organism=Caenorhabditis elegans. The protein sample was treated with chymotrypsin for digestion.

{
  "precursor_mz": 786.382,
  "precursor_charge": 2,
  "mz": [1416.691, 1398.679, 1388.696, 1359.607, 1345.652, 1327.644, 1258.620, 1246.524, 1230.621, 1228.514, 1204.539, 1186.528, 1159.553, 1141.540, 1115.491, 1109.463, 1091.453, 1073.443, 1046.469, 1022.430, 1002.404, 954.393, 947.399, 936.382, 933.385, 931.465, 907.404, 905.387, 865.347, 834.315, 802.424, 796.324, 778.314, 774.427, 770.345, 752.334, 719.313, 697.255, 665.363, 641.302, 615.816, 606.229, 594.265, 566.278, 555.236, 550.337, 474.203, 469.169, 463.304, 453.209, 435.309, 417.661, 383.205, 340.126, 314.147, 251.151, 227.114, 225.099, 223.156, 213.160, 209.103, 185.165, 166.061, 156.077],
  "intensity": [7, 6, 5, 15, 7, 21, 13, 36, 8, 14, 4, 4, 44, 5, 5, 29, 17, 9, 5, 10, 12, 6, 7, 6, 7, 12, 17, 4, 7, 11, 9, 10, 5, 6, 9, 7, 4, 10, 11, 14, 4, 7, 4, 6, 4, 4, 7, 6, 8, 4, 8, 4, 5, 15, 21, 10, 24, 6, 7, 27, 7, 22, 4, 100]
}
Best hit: LVIHSDHEGGNVSAH
Confidence in the match: 99%
PTMs: none
Formula: C66H102N22O23
Monoisotopic mass: 1570.7488 Da
Share of listed intensity explained: 79%
Cleavages seen: 11 of 14
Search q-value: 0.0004
Protein: Probable citrate synthase, mitochondrial (cts-1, P34575)
Neutral mass: 1570.749 Da
Termini: one end was not made by the enzyme
Order taken from the database: L1-V2, G9-N11
Matched peaks: 156.077 (y(1) +H) | 227.114 (y(2) +A) | 314.147 (y(3) +S) | 641.302 (y(7)) | 770.345 (y(8) +E) | 907.404 (y(9) +H) | 1022.430 (y(10) +D) | 1109.463 (y(11) +S) | 555.236 (y(11)^2+) | 1246.524 (y(12) +H) | 1359.607 (y(13) +I) | 213.160 (b(2) +LV) | 463.304 (b(4) +IH) | 550.337 (b(5) +S) | 665.363 (b(6) +D) | 802.424 (b(7) +H) | 931.465 (b(8) +E) | 1159.553 (b(11) +GGN) | 1258.620 (b(12) +V) | 1345.652 (b(13) +S) | 1416.691 (b(14) +A) | 209.103 (y(2)-H2O) | 752.334 (y(8)-H2O) | 1091.453 (y(11)-H2O) | 1228.514 (y(12)-H2O) | 1141.540 (b(11)-H2O) | 1327.644 (b(13)-H2O) | 1398.679 (b(14)-H2O) | 185.165 (a(2)) | 435.309 (a(4)) | 774.427 (a(7)) | 1230.621 (a(12)) | 1388.696 (a(14)) | 223.156 (int(IH-CO)) | 225.099 (int(HS)) | 251.151 (int(IH)) | 340.126 (int(HSD)) | 453.209 (int(IHSD)) | 469.169 (int(SDHE))